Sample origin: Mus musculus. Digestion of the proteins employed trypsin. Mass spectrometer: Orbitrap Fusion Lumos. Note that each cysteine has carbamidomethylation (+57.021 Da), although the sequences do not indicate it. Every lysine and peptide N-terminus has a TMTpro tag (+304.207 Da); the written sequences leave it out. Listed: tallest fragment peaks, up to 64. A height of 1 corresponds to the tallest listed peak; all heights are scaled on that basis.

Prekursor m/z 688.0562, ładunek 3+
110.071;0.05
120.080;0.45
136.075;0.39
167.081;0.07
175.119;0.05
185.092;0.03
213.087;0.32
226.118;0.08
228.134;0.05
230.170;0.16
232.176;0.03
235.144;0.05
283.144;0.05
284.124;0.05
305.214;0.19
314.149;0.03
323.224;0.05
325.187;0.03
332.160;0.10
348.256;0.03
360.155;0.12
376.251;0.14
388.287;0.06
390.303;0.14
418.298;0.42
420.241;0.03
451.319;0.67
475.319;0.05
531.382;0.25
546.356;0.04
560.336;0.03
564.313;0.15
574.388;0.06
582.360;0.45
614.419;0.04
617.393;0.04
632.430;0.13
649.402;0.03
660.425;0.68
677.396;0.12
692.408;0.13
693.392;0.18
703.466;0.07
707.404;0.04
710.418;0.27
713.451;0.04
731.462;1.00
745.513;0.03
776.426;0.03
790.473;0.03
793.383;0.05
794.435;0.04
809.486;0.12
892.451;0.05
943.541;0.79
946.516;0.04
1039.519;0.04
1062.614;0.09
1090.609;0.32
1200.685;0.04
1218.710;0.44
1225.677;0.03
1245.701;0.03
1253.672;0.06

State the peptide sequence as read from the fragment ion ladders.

The neutral mass is 2061.147 Da for the 3+ precursor at m/z 688.0562.

The y ladder begins at 19.018 (water plus a proton) and is read from the C-terminus:
y1 451.319: +432.301 = K(+304.21)
y2 582.360: +131.041 = M
y3 710.418: +128.058 = Q
y4 809.486: +99.068 = V
Remainder from the last y ion to MH+: 1252.67 = an unresolved gap

The b ions, taken from the N-terminus, build up from a proton (1.007):
b1 418.298: +417.291 = L/I with the terminal +304.21
b2 531.382: +113.084 = L/I
b3 660.425: +129.043 = E
b4 731.462: +71.037 = A
b6 943.541: +212.079 = a mass that would fit D + P
b7 1090.609: +147.068 = F
b8 1253.672: +163.063 = Y

Combined: LLEA<gap 212.079>FYVQMK. These steps give only the mass of each gap. L = Leu or Ile.

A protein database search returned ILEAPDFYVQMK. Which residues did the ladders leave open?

212.079 = PD (calculated 212.080)
The peptide's calculated mass is 2061.147 Da.

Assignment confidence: 99%
Fragment ions: 451.32 is y1, 582.36 is y2, 710.42 is y3, 809.49 is y4, 418.30 is b1, 531.38 is b2, 660.43 is b3, 731.46 is b4, 943.54 is b6, 1090.61 is b7, 1253.67 is b8, 692.41 is y3-H2O, 693.39 is y3-NH3, 713.45 is b4-H2O, 390.30 is a1, 632.43 is a3, 703.47 is a4, 1062.61 is a7, 1225.68 is a8, 185.09 is internal PD-CO, 213.09 is internal PD, 228.13 is internal VQ, 284.12 is internal APD, 360.16 is internal PDF, 120.08 is F immonium, 136.08 is Y immonium, 305.21 is tag ion